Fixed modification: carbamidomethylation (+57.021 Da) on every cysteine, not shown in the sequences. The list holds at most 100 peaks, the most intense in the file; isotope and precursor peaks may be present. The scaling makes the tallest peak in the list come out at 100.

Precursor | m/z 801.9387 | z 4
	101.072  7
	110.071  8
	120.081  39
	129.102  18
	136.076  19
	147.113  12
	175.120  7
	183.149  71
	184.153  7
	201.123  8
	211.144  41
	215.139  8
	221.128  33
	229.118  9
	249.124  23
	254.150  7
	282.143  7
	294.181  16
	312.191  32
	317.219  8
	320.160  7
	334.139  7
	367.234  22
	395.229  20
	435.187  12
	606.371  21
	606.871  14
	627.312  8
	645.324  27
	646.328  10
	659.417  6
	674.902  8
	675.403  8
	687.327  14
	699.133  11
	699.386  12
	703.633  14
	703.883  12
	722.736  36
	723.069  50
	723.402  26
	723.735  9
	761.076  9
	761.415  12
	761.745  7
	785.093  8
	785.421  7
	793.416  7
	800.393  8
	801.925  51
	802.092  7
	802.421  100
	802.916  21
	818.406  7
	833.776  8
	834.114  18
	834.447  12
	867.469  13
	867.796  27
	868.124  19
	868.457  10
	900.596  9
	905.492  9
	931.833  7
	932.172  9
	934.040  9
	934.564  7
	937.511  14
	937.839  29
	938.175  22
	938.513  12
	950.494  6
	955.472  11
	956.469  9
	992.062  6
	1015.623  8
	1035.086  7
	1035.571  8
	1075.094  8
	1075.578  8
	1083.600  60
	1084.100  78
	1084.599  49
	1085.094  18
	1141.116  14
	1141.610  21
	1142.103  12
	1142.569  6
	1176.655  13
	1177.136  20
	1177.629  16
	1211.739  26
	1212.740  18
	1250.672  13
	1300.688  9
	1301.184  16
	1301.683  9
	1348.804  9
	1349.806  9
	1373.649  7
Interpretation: (pyro)-QGLLPLTFADPSDYNKIHPVDKLTIQGLK, probability 99%
Formula: C148H234N36O43 | Calculated mass: 3203.7231 Da | Mass error: +0.8 ppm | Share of listed intensity explained: 63% | Bond coverage: 16 of 28 | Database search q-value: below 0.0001 | Organism: Mus musculus | Precursor neutral mass: 3203.726 Da | Residues whose order the peaks leave open: Q1-L3, P5-L6, S12-D13, Y14-I17, P19-V20, K22-L23, T24-Q26, G27-L28
Peak identities: 147.11 (y1); 317.22 (y3); 659.42 (y6); 900.60 (y8); 1015.62 (y9); 1211.74 (y11); 606.37 (y11²⁺); 1348.80 (y12); 674.90 (y12²⁺); 934.04 (y16²⁺); 1035.09 (y18²⁺); 1083.60 (y19²⁺); 722.74 (y19³⁺); 1141.12 (y20²⁺); 761.08 (y20³⁺); 1176.66 (y21²⁺); 833.78 (y22³⁺); 1300.69 (y23²⁺); 867.47 (y23³⁺); 937.51 (y25³⁺); 282.14 (b3); 395.23 (b4); 129.10 (y1-H2O); 1075.09 (y19-NH3²⁺); 254.15 (a3); 367.23 (a4); 294.18 (internal PLT-H2O); 312.19 (internal PLT); 320.16 (internal TFA); 334.14 (internal FAD); 435.19 (internal TFAD); 645.32 (internal PLTFAD); 101.07 (imm. Q); 110.07 (imm. H); 120.08 (imm. F); 136.08 (imm. Y); 606.87 (y11²⁺ iso1); 646.33 (internal PLTFAD iso1); 675.40 (y12²⁺ iso1); 723.07 (y19³⁺ iso1); 723.40 (y19³⁺ iso2); 723.74 (y19³⁺ iso3); 761.42 (y20³⁺ iso1); 761.75 (y20³⁺ iso2); 834.11 (y22³⁺ iso1); 834.45 (y22³⁺ iso2); 867.80 (y23³⁺ iso1); 868.12 (y23³⁺ iso2); 868.46 (y23³⁺ iso3); 937.84 (y25³⁺ iso1); 938.18 (y25³⁺ iso2); 938.51 (y25³⁺ iso3); 1084.10 (y19²⁺ iso1); 1084.60 (y19²⁺ iso2); 1085.09 (y19²⁺ iso3); 1141.61 (y20²⁺ iso1); 1142.10 (y20²⁺ iso2); 1212.74 (y11 iso1); 1301.18 (y23²⁺ iso1); 1301.68 (y23²⁺ iso2); 1349.81 (y12 iso1)

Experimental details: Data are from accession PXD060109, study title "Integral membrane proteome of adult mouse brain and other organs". Sample from Mus musculus. The sample: genotype: wild type; material: skeletal muscle; extract: integral membrane fraction (carbonate-extracted); time: adult. Proteolytic enzyme: trypsin.